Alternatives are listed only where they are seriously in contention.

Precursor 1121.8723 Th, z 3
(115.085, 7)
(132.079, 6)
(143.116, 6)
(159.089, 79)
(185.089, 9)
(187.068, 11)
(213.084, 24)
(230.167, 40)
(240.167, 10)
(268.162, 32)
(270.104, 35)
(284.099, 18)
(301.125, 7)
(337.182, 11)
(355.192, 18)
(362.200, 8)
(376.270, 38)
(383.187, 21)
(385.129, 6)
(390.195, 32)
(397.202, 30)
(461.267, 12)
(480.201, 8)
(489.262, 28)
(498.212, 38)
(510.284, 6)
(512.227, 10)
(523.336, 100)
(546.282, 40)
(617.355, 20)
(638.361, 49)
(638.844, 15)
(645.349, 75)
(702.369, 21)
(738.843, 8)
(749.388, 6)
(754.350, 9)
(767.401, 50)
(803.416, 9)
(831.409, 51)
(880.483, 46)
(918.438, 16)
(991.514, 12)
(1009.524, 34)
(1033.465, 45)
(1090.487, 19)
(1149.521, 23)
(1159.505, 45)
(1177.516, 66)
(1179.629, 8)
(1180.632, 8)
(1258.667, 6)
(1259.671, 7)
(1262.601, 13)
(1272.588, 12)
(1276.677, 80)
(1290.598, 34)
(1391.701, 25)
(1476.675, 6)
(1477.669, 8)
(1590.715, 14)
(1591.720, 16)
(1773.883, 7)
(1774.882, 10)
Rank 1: [TMT6plex]-C[Carbamidomethyl]VGVGESDGSIWNPDGIDPK[Acetyl]ELEDFK[TMT6plex]
Match confidence: very likely, 90%
Calculated mass: 3362.6382 Da; From protein: Glutamate dehydrogenase 1, mitochondrial (Glud1, P26443); Location: 327-352
Peak assignments: 376.27 is y1 | 523.34 is y2 | 638.36 is y3 | 767.40 is y4 | 880.48 is y5 | 1009.52 is y6 | 1179.63 is y7 | 1276.68 is y8 | 638.84 is y8^2 | 1391.70 is y9 | 1773.88 is y13 | 390.20 is b1 | 489.26 is b2 | 546.28 is b3 | 645.35 is b4 | 702.37 is b5 | 831.41 is b6 | 918.44 is b7 | 1033.47 is b8 | 1090.49 is b9 | 1177.52 is b10 | 1290.60 is b11 | 1476.68 is b12 | 1590.72 is b13 | 749.39 is y4-18 | 991.51 is y6-18 | 1258.67 is y8-18 | 1159.51 is b10-18 | 1272.59 is b11-18 | 362.20 is a1 | 461.27 is a2 | 617.36 is a4 | 803.42 is a6 | 1149.52 is a10 | 1262.60 is a11 | 185.09 is int. PD-28 | 187.07 is int. GE | 213.08 is int. PD | 240.17 is int. PK[Acetyl]-28 | 268.16 is int. PK[Acetyl] | 270.10 is int. PDG | 301.13 is int. WN | 383.19 is int. DPK[Acetyl] | 397.20 is int. PK[Acetyl]E | 498.21 is int. PDGID | 510.28 is int. PK[Acetyl]EL | 512.23 is int. DPK[Acetyl]E | 754.35 is int. PK[Acetyl]ELED | 143.12 is immonium K(ac) | 159.09 is immonium W | 230.17 is cleaved tag | 1180.63 is y7 iso1 | 1259.67 is y8-18 iso1 | 1477.67 is b12 iso1 | 1591.72 is b13 iso1 | 1774.88 is y13 iso1

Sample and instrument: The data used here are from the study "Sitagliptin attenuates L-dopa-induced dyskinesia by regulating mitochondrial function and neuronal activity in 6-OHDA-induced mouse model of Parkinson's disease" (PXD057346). This sample is of Mus musculus origin. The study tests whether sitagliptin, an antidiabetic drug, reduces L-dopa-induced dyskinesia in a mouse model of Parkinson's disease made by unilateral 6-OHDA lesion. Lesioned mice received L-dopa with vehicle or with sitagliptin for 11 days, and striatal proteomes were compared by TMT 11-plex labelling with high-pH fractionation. The sample: run type: fraction series; material: striatum; mixed conditions: vehicle + L-dopa and sitagliptin + L-dopa; fraction: fraction 09. The digestion used trypsin. Fragmentation by HCD; spectra measured on Orbitrap Exploris 240.